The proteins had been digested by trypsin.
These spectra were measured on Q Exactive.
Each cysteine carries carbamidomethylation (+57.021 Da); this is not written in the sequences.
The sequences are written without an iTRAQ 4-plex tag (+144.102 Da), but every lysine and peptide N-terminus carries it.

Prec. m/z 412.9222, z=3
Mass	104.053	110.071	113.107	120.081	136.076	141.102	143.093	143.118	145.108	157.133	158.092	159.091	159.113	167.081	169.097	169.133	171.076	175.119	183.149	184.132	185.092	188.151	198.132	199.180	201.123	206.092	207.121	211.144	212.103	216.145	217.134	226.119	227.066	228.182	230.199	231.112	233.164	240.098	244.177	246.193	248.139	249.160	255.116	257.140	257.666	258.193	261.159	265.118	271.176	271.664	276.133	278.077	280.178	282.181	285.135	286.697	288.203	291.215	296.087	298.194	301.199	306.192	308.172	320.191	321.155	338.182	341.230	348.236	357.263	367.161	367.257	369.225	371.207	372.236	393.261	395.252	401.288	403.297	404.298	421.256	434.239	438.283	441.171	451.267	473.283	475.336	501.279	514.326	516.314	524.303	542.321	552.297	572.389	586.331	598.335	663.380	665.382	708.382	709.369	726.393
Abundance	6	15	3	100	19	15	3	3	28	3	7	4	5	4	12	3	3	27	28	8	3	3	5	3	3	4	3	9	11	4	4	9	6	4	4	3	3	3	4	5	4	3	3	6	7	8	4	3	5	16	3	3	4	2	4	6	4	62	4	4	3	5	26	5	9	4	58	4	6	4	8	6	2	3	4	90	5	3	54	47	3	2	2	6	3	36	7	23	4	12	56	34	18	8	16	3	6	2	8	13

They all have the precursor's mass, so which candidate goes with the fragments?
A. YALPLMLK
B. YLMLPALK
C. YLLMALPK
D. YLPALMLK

B fits best.

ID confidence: fairly confident
Peak annotations: 104.053 [immonium M], 136.076 [immonium Y], 145.108 [intact tag], 280.178 [a1], 282.181 [internal-LPA], 286.697 [y4^2], 291.215 [y1], 308.172 [b1], 393.261 [a2], 404.298 [y2], 421.256 [b2], 475.336 [y3], 524.303 [a3], 552.297 [b3], 572.389 [y4], 665.382 [b4]